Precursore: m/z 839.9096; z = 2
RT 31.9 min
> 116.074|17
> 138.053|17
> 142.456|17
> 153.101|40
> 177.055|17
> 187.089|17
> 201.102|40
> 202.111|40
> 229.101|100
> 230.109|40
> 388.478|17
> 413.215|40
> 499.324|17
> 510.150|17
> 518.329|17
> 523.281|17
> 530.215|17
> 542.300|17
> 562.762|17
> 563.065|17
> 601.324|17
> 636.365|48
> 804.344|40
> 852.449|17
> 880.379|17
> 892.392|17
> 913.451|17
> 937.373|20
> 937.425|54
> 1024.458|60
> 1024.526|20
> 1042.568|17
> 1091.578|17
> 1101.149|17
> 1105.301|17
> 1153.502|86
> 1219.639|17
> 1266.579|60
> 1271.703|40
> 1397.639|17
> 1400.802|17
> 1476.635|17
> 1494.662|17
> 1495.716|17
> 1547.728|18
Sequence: IAPMLESDGELFNSR
Confidence in the match: probable
Elemental formula: C72H115N19O25S | Monoisotopic mass: 1677.8032 Da | Mass error: +0.8 ppm | Bond coverage: 6 of 14 | Order taken from the database: I1-A2, D8-R15
Fragment matches: 413.215 b4, 937.425 y8, 1024.458 y9, 1153.502 y10, 1266.579 y11, 1397.639 y12, 1494.662 y13

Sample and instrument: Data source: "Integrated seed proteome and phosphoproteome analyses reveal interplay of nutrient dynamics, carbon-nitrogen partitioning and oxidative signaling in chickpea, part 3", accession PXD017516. The sample was prepared from Cicer arietinum. Phosphoproteome study of chickpea seeds across three sequential developmental phases (nutrient synthesis, accumulation and utilization), spanning the photoheterotrophic developing seed to mature and germinating seeds. TiO2-enriched phosphopeptides from each phase were analysed in triplicate. Phenol extraction with methanolic ammonium acetate precipitation, TFE-based in-solution trypsin digestion, TiO2 phosphopeptide enrichment; LC-MS/MS on TripleTOF 6600. Digestion protease: trypsin. Analysis was carried out on TripleTOF 6600.